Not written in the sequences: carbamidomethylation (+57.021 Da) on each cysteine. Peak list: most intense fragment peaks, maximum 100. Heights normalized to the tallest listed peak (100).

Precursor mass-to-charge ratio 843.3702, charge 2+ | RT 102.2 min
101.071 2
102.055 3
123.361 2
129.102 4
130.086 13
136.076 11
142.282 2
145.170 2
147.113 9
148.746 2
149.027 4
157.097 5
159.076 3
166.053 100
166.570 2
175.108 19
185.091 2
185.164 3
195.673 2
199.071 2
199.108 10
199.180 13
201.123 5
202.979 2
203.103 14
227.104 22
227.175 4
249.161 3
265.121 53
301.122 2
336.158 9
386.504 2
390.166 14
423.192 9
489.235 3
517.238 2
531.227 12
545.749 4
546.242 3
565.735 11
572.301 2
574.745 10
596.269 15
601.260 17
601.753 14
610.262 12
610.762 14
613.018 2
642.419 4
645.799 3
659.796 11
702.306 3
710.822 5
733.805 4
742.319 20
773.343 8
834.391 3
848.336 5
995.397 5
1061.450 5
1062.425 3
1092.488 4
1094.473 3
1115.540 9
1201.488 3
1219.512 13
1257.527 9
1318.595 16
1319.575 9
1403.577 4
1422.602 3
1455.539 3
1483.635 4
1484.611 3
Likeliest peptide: TTPEYVFHCQSAVM[Oxidation]
Chance of being right: 99%
Not ruled out: none found
Modified residues: oxidation on M14; Molecular formula: C73H108N18O24S2; Theoretical neutral mass: 1684.7225 Da; Precursor mass error: +2.0 ppm; Intensity explained: 52%; Cleavages seen: 9 of 13; Organism: Homo sapiens; Neutral mass: 1684.726 Da
Fragment assignments: 166.053 (y1+), 265.121 (y2+), 227.104 (internal-PE), 742.319 (y12++), 175.108 (a2+), 203.103 (b2+), 390.166 (internal-PEY), 136.076 (imm(Y)), 199.108 (internal-TP), 423.192 (y4+), 1257.527 (y10+), 336.158 (y3+), 848.336 (y7+), 201.123 (y2-CH4SO+), 995.397 (y8+), 1483.635 (y12+), 733.805 (y12-NH3++), 489.235 (internal-PEYV), 1094.473 (y9+), 702.306 (b12-H2O++), 102.055 (imm(E)), 159.076 (internal-SA), 185.091 (b2-H2O+), 101.071 (imm(Q))

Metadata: The biological material was derived from Homo sapiens. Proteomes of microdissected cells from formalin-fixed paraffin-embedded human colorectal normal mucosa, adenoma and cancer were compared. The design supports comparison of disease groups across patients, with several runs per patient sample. Recorded for this sample: material: colorectal tissue, microdissected cells (FFPE); clinical group: adenoma. The method of fragmentation was HCD.